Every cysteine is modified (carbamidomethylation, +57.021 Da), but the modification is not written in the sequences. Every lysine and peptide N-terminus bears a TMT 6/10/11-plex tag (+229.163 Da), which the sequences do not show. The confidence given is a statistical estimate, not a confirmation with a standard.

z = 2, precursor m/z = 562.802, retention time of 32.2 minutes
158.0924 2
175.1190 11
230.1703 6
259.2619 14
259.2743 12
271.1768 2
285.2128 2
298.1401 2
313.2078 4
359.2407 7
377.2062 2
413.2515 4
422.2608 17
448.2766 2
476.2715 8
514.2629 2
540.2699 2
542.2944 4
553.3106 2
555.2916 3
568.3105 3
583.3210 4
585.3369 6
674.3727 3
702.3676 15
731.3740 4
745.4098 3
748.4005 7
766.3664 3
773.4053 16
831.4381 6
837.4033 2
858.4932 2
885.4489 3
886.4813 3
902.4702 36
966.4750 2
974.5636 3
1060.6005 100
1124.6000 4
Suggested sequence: M[+15.9949]YPEAIR, 99%
Molecular formula: C47[13C]4H82N11[15N]O14S | Calculated mass: 1123.5899 Da | Share of listed intensity explained: 30% | Cleavages seen: 5 of 6 | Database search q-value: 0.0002 | Protein: Sporulation protein YpeB (ypeB, P38490) | Neutral mass: 1123.589 Da
Assignments: 175.1190 y1 | 359.2407 y3 | 585.3369 y5 | 748.4005 y6 | 377.2062 b1 | 540.2699 b2 | 766.3664 b4 | 837.4033 b5 | 158.0924 y1-17 | 271.1768 y2-17 | 568.3105 y5-17 | 731.3740 y6-17 | 476.2715 b2-64 | 702.3676 b4-64 | 773.4053 b5-64 | 1124.6000 p | 230.1703 intact tag

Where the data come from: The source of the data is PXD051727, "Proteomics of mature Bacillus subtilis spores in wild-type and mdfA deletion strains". Species of origin: Bacillus subtilis PY79. Sample details: strain: PY79; material: mature spores; extract: high pH reversed-phase peptide fraction; fraction: 2. Digest: trypsin. Acquired on Orbitrap Fusion.